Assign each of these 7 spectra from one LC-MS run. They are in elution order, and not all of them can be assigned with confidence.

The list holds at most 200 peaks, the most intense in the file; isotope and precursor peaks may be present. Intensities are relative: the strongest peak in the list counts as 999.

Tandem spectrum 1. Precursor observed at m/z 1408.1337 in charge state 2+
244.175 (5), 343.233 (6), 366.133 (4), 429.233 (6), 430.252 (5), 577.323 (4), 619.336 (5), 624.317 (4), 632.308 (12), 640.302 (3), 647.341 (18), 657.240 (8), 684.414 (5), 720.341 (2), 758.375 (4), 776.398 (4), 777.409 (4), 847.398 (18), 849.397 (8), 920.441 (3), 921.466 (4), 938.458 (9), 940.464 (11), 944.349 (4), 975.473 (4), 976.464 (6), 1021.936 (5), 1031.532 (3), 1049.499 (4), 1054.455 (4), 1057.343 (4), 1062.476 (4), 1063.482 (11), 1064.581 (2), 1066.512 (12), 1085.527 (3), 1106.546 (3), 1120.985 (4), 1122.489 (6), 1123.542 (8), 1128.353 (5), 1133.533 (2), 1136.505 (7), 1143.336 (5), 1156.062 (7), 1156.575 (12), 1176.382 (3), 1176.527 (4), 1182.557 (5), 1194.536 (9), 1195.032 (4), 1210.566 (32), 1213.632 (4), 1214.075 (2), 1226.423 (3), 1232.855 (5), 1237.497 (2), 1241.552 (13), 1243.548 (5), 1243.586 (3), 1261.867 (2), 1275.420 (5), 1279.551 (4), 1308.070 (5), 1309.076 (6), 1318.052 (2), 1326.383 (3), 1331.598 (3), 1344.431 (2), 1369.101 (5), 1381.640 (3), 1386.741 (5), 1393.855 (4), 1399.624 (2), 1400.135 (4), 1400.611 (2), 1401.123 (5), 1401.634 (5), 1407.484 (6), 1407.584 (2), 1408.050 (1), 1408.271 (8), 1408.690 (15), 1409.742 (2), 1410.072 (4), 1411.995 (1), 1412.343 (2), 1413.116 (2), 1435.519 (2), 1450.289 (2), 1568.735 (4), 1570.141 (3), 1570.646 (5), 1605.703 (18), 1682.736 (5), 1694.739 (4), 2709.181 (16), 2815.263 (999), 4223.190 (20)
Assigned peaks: y3 (343.233); y5 (632.308); y7 (847.398); y10 (1133.533); y15 (1605.703); y23^2 (1243.548); y24^2 (1308.070); b4 (429.233); b6 (647.341); b8 (938.458); b9 (1066.512); b10 (1123.542); b11 (1210.566); b16 (1682.736); y13-NH3 (1331.598); b7-NH3 (758.375); b9-NH3 (1049.499); prec-NH3^2 (1399.624); prec (2815.263); prec-NH3^2 M+1 (1400.135)
Candidate sequences: {"TVEVFAQYQGSPC(+57.02)SGAASQSQEC(+57.02)VPK": "toss-up"}

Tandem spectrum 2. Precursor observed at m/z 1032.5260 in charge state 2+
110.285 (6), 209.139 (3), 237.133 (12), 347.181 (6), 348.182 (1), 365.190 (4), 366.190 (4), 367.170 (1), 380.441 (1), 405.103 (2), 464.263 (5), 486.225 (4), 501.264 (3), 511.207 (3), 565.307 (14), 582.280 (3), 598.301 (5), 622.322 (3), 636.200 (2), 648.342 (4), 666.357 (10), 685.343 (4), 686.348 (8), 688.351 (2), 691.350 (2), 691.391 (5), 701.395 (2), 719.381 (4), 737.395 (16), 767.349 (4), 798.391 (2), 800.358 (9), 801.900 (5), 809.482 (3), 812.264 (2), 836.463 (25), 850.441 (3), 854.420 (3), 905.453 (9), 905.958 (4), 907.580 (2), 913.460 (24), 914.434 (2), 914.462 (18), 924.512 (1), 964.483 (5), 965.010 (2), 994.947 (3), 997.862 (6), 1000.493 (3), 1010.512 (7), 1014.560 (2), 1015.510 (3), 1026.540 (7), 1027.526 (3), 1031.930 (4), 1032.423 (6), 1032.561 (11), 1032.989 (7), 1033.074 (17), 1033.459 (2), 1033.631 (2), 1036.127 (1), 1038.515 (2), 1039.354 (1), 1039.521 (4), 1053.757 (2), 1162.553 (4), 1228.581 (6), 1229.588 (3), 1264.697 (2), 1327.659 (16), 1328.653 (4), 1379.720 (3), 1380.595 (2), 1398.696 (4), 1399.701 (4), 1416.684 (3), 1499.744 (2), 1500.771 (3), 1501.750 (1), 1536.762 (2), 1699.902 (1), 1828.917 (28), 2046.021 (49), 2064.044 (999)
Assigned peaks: y5 (598.301); y6 (685.343); y7 (800.358); y9 (1026.540); y11 (1228.581); y12 (1327.659); y13 (1398.696); y14 (1499.744); y16^2 (850.441); b2 (237.133); b3 (365.190); b4 (464.263); b5 (565.307); b6 (666.357); b7 (737.395); b8 (836.463); b10 (1038.515); b12 (1264.697); b13 (1379.720); y17-H2O^2 (905.453); b3-H2O (347.181); b6-H2O (648.342); b7-H2O (719.381); b15-NH3 (1536.762); a2 (209.139); prec (2064.044); b3-H2O M+1 (348.182); y17-H2O^2 M+1 (905.958); y11 M+1 (1229.588); y12 M+1 (1328.653); y13 M+1 (1399.701)
Candidate sequences: {"HVQVTTAVSDLLDSSHQAR": "very likely"}
Calculated mass: 2063.0396 Da | Mass error: -1.0 ppm | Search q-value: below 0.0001 | Order not fixed by the main ion series: H1-V2, S9-D10, S15-R19

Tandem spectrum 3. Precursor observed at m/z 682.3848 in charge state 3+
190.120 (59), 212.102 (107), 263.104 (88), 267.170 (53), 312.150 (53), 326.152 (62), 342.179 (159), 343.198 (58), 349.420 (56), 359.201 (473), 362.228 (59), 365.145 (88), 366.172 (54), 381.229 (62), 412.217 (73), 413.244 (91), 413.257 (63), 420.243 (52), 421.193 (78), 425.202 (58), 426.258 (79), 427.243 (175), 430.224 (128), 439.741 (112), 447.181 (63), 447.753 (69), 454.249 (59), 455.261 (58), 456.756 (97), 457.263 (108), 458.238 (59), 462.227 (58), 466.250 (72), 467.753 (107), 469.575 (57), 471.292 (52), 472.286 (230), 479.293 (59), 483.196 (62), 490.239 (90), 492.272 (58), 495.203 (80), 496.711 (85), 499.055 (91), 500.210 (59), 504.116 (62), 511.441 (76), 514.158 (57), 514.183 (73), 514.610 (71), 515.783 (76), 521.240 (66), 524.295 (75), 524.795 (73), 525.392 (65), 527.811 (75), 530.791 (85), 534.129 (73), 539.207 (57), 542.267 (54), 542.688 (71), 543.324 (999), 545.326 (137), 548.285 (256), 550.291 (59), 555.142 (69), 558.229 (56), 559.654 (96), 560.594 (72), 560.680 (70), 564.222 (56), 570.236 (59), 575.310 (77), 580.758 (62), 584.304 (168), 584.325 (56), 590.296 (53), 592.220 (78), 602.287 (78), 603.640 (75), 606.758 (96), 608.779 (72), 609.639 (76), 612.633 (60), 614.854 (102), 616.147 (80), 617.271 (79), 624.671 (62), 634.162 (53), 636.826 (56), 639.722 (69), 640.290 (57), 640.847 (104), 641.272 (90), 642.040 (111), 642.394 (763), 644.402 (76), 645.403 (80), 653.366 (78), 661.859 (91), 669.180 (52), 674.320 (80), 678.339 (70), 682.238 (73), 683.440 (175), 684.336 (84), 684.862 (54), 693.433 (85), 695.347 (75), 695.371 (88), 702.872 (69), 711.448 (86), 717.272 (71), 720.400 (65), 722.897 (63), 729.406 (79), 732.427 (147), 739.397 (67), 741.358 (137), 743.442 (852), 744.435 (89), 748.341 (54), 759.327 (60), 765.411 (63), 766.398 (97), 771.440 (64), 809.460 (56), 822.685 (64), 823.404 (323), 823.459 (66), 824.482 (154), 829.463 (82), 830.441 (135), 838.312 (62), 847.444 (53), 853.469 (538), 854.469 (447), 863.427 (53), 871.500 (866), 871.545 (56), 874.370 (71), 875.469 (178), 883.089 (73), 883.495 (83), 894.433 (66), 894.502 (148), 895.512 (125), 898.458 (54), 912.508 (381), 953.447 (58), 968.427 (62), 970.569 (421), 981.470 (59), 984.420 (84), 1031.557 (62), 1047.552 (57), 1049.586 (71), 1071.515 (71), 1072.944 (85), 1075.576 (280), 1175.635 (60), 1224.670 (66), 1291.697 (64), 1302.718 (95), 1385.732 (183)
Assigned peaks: y3 (359.201); y4 (472.286); y5 (543.324); y6 (642.394); y7 (743.442); y8 (871.500); y9 (970.569); b7 (711.448); b8^2 (413.244); b9 (912.508); b9^2 (456.756); b10 (1075.576); b12 (1302.718); y3-NH3 (342.179); y4-NH3 (455.261); y8-H2O^2 (427.243); y14-NH3^2 (766.398); b5-H2O (479.293); b7-H2O (693.433); b9-H2O (894.502); b9-H2O^2 (447.753); b13-H2O (1385.732); b17-H2O^2 (883.495); a7 (683.440); internal-NSY (365.145); internal-PATLNS (584.304); b9-H2O M+1 (895.512)
Candidate sequences: {"LSKPATLNSYVQTVALPSR": "near certain"}
Calculated mass: 2044.1317 Da | Mass error: +0.4 ppm | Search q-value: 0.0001 | Order not fixed by the main ion series: L1-L7, P17-R19

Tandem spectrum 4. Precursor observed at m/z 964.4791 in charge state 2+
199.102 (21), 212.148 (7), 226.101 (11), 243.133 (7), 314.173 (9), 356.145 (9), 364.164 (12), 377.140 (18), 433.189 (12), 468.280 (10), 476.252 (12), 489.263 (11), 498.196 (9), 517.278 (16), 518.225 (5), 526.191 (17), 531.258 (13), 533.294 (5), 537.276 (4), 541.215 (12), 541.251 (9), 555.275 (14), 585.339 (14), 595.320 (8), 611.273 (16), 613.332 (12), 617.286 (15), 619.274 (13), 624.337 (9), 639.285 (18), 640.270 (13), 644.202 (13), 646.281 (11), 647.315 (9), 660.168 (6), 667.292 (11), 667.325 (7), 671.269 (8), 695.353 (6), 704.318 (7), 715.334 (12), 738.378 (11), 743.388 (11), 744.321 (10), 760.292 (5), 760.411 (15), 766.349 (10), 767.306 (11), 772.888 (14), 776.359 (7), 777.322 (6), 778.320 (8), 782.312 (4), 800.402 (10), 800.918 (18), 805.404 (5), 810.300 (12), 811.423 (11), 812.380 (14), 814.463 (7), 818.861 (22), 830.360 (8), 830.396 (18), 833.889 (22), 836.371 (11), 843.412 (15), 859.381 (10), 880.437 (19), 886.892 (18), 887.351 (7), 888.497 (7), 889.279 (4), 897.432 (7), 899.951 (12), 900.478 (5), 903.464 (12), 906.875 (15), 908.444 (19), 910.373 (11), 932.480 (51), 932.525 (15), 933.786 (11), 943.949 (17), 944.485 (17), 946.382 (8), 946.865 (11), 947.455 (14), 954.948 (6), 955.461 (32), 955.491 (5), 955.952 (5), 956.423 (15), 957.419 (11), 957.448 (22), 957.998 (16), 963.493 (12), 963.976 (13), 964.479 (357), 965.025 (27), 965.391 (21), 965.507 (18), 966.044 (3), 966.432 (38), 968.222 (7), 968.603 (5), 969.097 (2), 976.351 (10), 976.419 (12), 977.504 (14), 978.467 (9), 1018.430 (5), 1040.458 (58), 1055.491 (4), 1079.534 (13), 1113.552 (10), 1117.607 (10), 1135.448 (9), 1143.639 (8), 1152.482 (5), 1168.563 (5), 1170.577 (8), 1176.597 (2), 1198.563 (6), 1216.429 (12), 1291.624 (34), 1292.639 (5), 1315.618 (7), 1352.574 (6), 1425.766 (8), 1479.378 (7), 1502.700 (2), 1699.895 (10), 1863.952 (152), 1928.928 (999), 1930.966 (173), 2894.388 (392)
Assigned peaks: y8 (1040.458); y10 (1315.618); y13^2 (843.412); y14^2 (899.951); b2 (243.133); b3 (314.173); b5 (613.332); b7 (888.497); b5-H2O (595.320); a5 (585.339); prec-CH4SO^2 (932.480); prec-H2O^2 (955.461); prec^2 (964.479)
Candidate sequences: {"EIALWFKPEEM(+15.99)VEYK": "very likely"}
Calculated mass: 1926.9437 Da | Mass error: -0.0 ppm | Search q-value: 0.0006 | Order not fixed by the main ion series: L4-W5, F6-K7, P8-K15

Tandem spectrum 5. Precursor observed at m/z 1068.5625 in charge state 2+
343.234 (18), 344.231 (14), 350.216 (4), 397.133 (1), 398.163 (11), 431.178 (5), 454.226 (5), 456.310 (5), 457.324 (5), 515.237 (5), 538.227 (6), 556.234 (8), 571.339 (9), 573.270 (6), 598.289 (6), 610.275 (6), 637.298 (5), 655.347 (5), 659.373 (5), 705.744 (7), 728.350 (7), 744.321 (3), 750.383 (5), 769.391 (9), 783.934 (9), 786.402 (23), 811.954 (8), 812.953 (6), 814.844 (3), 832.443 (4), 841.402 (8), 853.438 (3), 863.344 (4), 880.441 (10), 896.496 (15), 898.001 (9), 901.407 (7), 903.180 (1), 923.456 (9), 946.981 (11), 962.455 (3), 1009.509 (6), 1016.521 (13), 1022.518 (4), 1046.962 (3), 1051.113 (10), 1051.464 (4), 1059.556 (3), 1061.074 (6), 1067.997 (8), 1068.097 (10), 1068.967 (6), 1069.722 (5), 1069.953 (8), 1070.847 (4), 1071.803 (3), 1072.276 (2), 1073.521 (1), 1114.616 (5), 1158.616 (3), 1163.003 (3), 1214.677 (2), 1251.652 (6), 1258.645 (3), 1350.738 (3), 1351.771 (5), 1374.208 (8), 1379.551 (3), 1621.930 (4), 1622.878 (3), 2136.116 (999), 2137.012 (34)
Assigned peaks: y3 (343.234); y4 (456.310); y5 (571.339); y10 (1114.616); y12 (1350.738); y17^2 (896.496); b6 (515.237); b9 (786.402); b10 (923.456); b11 (1022.518); b5-H2O (398.163); prec-H2O^2 (1059.556); prec (2136.116)
Candidate sequences: {"GEASAVGTIHVVESIDDIPVK": "toss-up"}

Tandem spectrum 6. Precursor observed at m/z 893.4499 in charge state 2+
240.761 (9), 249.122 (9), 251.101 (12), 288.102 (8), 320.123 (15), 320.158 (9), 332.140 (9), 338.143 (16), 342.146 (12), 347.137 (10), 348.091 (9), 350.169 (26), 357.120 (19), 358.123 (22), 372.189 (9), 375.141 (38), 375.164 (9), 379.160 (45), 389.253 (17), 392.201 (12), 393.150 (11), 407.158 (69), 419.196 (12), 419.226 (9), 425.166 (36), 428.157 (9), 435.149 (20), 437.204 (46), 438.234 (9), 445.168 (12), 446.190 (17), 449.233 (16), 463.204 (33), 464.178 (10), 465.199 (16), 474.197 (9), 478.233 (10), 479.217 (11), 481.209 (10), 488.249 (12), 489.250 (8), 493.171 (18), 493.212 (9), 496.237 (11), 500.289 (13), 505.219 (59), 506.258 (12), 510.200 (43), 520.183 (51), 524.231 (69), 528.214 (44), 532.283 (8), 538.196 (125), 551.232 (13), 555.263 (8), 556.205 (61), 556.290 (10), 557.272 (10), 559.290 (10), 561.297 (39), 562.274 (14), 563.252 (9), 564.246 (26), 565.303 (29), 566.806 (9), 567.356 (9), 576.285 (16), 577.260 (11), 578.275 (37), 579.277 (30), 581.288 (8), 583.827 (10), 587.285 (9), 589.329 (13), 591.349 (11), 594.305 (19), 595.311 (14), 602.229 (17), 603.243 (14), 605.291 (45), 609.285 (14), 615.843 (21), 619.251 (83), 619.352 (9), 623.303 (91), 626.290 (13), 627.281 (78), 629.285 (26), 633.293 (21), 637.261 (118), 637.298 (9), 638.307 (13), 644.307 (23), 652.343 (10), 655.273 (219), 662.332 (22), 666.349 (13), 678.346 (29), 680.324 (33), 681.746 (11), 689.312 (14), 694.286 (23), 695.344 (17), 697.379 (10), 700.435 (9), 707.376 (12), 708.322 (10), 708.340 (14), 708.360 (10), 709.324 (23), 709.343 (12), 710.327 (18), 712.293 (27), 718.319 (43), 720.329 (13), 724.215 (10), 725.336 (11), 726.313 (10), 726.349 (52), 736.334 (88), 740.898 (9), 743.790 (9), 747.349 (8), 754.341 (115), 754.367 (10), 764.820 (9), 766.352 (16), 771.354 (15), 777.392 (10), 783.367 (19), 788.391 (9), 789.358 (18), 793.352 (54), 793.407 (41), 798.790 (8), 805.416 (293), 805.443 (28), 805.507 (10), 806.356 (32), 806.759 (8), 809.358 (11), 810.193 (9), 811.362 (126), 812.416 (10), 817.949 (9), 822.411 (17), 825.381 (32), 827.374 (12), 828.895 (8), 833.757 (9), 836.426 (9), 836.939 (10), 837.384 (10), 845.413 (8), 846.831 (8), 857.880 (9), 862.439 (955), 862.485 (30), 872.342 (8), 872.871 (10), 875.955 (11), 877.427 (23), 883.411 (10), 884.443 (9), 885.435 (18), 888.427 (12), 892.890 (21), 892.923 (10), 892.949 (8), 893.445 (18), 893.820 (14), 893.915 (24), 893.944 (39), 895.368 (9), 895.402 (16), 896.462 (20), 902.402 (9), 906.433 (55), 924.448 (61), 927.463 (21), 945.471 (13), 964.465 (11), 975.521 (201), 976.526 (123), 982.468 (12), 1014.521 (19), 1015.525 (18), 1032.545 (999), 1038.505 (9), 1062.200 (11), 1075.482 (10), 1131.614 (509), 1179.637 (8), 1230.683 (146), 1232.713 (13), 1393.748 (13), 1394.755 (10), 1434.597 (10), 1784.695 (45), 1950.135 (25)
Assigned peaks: y3 (389.253); y5 (561.297); y6 (708.360); y7 (805.416); y8 (862.439); y9 (975.521); y10 (1032.545); y11 (1131.614); y12 (1230.683); y12^2 (615.843); y13 (1393.748); y13^2 (697.379); y14^2 (740.898); b5 (556.205); b6 (655.273); b7 (754.341); b8 (811.362); b9 (924.448); y7-NH3 (788.391); y8-NH3 (845.413); b3-H2O (288.102); b5-H2O (538.196); b6-H2O (637.261); b7-H2O (736.334); b8-H2O (793.352); b9-H2O (906.433); a5 (528.214); a6 (627.281); a7 (726.349); a8 (783.367); prec-H2O^2 (884.443); prec^2 (893.445); internal-SY (251.101); internal-FGD (320.123); internal-SYV (350.169); internal-YVVG (419.226); internal-SSSY (425.166); internal-SSYV (437.204); prec^2 M+1 (893.944); y9 M+1 (976.526); y13 M+1 (1394.755)
Candidate sequences: {"MSSSYVVGIGPFGDITR": "near certain"}
Calculated mass: 1784.8767 Da | Mass error: +4.8 ppm | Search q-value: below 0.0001 | Order not fixed by the main ion series: M1-S3, G13-D14, I15-R17

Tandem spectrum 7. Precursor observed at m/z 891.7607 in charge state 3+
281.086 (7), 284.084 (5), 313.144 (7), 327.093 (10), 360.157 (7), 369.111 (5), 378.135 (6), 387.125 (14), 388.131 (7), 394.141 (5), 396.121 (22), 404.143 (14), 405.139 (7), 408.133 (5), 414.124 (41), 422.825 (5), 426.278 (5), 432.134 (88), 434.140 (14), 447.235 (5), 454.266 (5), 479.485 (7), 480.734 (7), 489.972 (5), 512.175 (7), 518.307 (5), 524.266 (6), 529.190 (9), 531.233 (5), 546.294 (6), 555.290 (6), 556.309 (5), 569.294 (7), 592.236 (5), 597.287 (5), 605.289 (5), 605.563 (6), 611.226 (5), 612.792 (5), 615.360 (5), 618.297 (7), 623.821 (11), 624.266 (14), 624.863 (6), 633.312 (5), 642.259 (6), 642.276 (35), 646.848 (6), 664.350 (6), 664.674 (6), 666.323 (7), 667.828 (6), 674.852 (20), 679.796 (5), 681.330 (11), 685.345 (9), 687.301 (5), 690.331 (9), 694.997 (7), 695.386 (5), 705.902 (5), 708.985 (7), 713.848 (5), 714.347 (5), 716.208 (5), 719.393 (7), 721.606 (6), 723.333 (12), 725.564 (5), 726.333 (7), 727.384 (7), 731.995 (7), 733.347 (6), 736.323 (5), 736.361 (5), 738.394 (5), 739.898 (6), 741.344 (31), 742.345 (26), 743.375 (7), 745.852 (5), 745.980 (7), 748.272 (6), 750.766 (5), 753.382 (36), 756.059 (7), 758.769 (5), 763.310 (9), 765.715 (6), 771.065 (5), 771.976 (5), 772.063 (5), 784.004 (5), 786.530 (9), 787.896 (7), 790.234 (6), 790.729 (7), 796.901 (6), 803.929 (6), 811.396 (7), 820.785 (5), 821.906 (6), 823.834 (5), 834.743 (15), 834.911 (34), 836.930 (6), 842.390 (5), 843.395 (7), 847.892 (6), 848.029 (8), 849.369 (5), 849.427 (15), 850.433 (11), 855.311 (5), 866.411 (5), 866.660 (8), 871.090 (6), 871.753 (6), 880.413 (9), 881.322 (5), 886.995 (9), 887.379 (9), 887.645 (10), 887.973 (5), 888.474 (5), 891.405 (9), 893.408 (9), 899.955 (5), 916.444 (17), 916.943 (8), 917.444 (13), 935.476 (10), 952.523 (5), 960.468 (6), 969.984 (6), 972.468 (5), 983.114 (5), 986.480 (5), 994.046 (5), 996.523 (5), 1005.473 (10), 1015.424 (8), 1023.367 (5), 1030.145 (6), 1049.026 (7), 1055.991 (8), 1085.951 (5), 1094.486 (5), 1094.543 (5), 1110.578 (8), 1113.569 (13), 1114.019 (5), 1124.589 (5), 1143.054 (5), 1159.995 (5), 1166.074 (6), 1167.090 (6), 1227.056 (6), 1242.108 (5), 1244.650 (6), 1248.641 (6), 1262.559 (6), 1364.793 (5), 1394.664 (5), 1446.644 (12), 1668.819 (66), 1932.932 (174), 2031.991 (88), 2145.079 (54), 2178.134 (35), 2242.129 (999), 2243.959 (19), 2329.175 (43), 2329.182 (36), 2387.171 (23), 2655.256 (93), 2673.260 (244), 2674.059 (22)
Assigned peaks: y4 (447.235); y8 (849.427); y10^2 (555.290); y11^2 (623.821); y14^2 (753.382); y15 (1668.819); y15^2 (834.911); y16^2 (916.444); y17 (1932.932); y18 (2031.991); y19 (2145.079); y20 (2242.129); y21 (2329.175); b5 (432.134); b6 (529.190); b7 (642.276); b8 (741.344); b9 (842.390); b21^2 (1114.019); y20-CH4SO (2178.134); y23-H2O^2 (1242.108); b4-H2O (327.093); b5-H2O (414.124); b7-H2O (624.266); b8-H2O (723.333); a5 (404.143); prec (2673.260); b8 M+1 (742.345); y8 M+1 (850.433); y16^2 M+1 (916.943); y16^2 M+2 (917.444)
Candidate sequences: {"GDDGSPLVTYYGTTHFLM(+15.99)GVVGWGK": "very likely"}
Calculated mass: 2672.2581 Da | Mass error: +0.8 ppm | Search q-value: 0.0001 | Order not fixed by the main ion series: G1-G4, G12-T14, F16-L17, M18-V21, G22-K25

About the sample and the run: Digestion: trypsin. The mass spectrometer used for acquisition was timsTOF Pro.